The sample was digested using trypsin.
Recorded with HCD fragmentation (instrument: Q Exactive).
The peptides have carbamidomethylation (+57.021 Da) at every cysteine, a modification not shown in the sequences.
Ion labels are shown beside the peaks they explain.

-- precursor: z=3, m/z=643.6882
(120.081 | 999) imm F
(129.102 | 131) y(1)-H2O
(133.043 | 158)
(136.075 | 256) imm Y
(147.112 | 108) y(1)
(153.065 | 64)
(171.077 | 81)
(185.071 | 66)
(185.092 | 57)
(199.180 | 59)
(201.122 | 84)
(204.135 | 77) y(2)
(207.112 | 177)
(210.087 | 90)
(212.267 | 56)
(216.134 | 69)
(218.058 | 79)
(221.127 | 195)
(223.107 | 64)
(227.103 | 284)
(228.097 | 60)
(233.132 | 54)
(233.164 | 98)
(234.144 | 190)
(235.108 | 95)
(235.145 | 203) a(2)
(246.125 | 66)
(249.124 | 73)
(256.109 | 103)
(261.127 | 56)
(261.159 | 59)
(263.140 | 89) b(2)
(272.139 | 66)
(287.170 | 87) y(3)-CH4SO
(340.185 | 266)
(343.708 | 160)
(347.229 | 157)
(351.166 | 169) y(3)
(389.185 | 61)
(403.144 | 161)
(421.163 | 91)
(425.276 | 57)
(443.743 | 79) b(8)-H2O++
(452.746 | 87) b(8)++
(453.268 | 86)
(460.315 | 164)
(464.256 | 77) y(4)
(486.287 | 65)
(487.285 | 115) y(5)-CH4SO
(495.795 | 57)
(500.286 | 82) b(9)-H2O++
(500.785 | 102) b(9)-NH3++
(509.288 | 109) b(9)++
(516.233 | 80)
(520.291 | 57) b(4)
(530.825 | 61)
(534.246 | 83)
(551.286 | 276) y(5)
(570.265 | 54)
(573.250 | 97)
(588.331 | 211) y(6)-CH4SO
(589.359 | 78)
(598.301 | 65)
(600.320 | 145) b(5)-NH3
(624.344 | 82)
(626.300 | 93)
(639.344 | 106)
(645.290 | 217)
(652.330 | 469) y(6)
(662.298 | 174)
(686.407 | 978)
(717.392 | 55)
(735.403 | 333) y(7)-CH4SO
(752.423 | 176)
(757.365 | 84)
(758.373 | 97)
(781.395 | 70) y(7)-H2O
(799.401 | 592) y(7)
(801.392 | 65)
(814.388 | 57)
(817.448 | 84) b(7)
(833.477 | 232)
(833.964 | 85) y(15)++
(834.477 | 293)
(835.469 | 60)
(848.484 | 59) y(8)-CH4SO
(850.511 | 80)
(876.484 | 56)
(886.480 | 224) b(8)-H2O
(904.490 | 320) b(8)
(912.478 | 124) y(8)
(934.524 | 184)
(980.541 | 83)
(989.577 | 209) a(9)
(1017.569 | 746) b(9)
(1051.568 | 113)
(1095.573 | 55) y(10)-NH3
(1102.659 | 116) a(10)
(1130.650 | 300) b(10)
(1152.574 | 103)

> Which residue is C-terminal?
K, that is, lysine.

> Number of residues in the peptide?
17 amino acid residues.

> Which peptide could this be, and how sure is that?
YVTRPSLSLLFTSLM[+15.9949]GK
How sure: secure, 99%